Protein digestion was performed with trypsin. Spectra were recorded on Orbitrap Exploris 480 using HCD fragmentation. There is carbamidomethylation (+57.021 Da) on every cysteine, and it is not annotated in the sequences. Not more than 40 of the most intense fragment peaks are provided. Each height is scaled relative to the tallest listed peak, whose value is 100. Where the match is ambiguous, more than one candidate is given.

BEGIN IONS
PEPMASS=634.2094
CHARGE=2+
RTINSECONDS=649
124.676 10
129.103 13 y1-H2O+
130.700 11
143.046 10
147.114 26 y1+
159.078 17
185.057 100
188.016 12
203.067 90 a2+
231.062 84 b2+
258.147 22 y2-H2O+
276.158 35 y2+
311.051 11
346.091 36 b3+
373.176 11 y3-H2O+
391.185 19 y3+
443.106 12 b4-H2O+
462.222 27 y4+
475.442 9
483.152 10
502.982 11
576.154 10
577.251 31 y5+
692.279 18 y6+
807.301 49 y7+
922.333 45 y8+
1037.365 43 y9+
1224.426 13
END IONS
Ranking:
1) DDDDDDDADEK, probability 99%
Chemical formula: C46H66N12O30; Calculated mass: 1266.4008 Da; Precursor mass error: +2.7 ppm; Bond coverage: 9 of 10; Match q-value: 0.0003; Measured neutral mass: 1266.404 Da